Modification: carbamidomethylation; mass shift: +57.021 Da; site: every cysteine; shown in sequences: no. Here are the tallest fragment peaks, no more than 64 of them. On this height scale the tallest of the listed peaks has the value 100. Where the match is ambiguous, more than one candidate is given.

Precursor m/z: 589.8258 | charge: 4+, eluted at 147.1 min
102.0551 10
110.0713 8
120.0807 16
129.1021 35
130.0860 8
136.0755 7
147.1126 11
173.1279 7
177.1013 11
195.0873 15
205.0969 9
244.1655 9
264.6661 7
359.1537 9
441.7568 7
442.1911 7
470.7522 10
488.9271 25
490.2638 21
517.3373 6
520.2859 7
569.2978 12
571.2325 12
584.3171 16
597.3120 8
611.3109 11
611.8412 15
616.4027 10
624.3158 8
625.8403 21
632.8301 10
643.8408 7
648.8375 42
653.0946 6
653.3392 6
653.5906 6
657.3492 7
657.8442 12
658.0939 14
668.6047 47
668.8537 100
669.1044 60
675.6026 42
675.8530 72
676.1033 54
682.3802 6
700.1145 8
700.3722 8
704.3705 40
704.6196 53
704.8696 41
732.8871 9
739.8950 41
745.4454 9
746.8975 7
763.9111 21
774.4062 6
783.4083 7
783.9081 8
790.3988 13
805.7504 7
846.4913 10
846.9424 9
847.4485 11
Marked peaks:
- 147.1126: y1 +K
- 517.3373: y4 +EKI
- 616.4027: y5 +V
- 745.4454: y6 +E
- 846.4913: y7 +T
- 470.7522: b7 2+
- 520.2859: b8 2+ +V
- 584.3171: b9 2+ +Q
- 648.8375: b10 2+ +E
- 129.1021: y1-H2O
- 130.0860: y1-NH3
- 746.8975: b12-H2O 2+
- 102.0551: imm. E
- 110.0713: imm. H
- 136.0755: imm. Y
Putative peptide: YQRLLHEVQELTTEVEKIK
Certainty: 0.90
Elemental formula: C105H174N28O33; Monoisotopic mass: 2355.2798 Da; Mass error: -2.4 ppm; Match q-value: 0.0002; Protein: Dynactin subunit 2 (DCTN2, Q13561); Taxon: Homo sapiens; Neutral mass: 2355.274 Da; Residues whose order the peaks leave open: Y1-E7, L11-T12, E16-I18

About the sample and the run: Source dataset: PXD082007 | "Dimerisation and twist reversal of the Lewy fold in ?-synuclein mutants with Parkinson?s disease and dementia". The sample is from Homo sapiens. Sample conditions: material: brain; extract: sarkosyl-insoluble fraction; method: label-free LC-MS/MS, Q Exactive Plus. Cleaved with trypsin. Fragmentation used: HCD.